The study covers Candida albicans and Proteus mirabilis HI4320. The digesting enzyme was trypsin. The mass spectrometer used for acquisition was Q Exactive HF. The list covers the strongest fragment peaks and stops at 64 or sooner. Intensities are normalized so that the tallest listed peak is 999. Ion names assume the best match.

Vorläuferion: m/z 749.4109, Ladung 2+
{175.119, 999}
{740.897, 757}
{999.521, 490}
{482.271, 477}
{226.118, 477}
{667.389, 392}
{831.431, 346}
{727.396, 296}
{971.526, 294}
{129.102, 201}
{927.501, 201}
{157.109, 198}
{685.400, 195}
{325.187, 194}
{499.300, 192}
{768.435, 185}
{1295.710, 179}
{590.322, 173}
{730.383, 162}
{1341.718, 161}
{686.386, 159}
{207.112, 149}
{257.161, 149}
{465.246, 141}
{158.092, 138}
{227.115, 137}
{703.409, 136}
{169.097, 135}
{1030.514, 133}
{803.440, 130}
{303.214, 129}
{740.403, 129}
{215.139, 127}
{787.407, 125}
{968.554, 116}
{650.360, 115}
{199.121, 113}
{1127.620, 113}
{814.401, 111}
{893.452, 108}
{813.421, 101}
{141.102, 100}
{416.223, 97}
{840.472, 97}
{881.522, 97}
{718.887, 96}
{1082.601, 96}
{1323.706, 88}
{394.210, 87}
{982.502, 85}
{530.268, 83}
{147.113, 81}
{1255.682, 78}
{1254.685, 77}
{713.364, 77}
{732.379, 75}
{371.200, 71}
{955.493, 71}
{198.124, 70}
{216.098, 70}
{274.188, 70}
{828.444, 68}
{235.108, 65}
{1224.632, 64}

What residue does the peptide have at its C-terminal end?
R (arginine).

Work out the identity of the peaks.
m/z 175.119: y1+ +R
m/z 274.188: y2+ +V
m/z 499.300: y4+ +PQ
m/z 667.389: y6+ +PA
m/z 768.435: y7+ +T
m/z 881.522: y8+ +L
m/z 968.554: y9+ +S
m/z 1082.601: y10+ +N
m/z 1254.685: y12+ +AT
m/z 1341.718: y13+ +S
m/z 416.223: b4+
m/z 530.268: b5+ +N
m/z 730.383: b7+ +SL
m/z 831.431: b8+ +T
m/z 999.521: b10+ +PA
m/z 1224.632: b12+ +PQ
m/z 1323.706: b13+ +V
m/z 157.109: y1-H2O+
m/z 158.092: y1-NH3+
m/z 257.161: y2-NH3+
m/z 482.271: y4-NH3+
m/z 650.360: y6-NH3+
m/z 227.115: b2-NH3+
m/z 713.364: b7-NH3+
m/z 813.421: b8-H2O+
m/z 814.401: b8-NH3+
m/z 982.502: b10-NH3+
m/z 803.440: a8+
m/z 971.526: a10+
m/z 1295.710: a13+
m/z 740.403: precursor-H2O++
m/z 740.897: precursor-NH3++
m/z 141.102: int. PA-CO
m/z 169.097: int. PA
m/z 198.124: int. PQ-CO
m/z 215.139: int. LT
m/z 216.098: int. TN
m/z 226.118: int. PQ
m/z 325.187: int. PQV
m/z 394.210: int. PAPQ
m/z 1255.682: y12+ isotope

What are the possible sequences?
RSATNSLTPAPQVR
How sure: very high

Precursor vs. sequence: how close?
Computed m/z 749.4102, giving +0.9 ppm error.

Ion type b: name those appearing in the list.
b4, b5, b7, b8, b10, b12 and b13.